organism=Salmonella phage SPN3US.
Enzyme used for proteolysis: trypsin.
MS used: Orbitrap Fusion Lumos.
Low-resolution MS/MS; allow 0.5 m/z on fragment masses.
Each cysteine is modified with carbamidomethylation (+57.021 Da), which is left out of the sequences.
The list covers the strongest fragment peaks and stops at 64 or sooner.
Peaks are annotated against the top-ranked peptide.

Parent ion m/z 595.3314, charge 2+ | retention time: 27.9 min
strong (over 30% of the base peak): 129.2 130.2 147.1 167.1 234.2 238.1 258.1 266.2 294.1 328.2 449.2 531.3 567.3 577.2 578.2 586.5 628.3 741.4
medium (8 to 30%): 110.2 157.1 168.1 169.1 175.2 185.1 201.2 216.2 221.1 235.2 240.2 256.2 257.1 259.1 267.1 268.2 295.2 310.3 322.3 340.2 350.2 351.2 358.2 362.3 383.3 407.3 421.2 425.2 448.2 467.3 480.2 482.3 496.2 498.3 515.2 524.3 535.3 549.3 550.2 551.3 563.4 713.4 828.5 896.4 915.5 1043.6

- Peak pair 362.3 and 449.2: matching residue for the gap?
  Difference 86.9, in line with serine (S) (residue mass 87.0).

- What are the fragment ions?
  129.2 a1+ or y1-H2O+, 147.1 y1+, 240.2 b2-H2O+, 258.1 b2+, 362.3 y3+, 449.2 y4+, 498.3 b4-NH3+, 515.2 b4+, 586.5 precursor-H2O++, 628.3 b5+, 713.4 a6+, 741.4 b6+, 828.5 b7+, 915.5 b8+, 1043.6 b9+

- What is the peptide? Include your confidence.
  RTEQIISSQK
Match probability: 99%
Alternative assignments: none

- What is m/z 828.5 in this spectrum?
  The peak at m/z 828.5 is assigned to b7+, which represents the first 7 residues (RTEQIIS), charge 1+.

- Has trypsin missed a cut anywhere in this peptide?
  1; cleavage was missed after R1.

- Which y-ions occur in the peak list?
  y1, y3 and y4.